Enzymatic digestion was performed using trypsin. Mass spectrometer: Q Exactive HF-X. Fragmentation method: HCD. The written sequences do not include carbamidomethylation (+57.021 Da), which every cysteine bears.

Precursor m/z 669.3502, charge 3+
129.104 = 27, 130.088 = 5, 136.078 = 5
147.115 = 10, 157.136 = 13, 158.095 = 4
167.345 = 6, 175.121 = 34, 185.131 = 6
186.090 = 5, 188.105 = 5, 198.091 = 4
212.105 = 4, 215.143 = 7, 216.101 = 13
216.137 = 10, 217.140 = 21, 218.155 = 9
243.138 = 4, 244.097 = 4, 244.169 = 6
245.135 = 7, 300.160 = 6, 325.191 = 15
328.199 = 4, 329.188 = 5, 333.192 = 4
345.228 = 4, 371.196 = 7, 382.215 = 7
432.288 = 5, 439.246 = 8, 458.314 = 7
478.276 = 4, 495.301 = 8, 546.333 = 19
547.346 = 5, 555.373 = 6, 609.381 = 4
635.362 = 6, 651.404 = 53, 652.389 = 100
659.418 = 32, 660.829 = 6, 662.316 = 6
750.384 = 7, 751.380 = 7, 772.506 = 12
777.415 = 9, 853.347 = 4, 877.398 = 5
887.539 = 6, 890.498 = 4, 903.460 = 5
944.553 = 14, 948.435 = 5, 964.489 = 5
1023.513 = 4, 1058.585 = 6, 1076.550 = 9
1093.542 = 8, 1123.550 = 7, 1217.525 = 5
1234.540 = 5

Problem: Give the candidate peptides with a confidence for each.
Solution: SKSETETNANGDIINTIAK
P(correct): 99%

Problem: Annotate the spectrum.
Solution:
129.104,y1-H2O
130.088,y1-NH3
147.115,y1
216.137,b2
218.155,y2
432.288,y4
546.333,y5
659.418,y6
662.316,b6
772.506,y7
877.398,b8
887.539,y8
944.553,y9
948.435,b9
1234.540,b12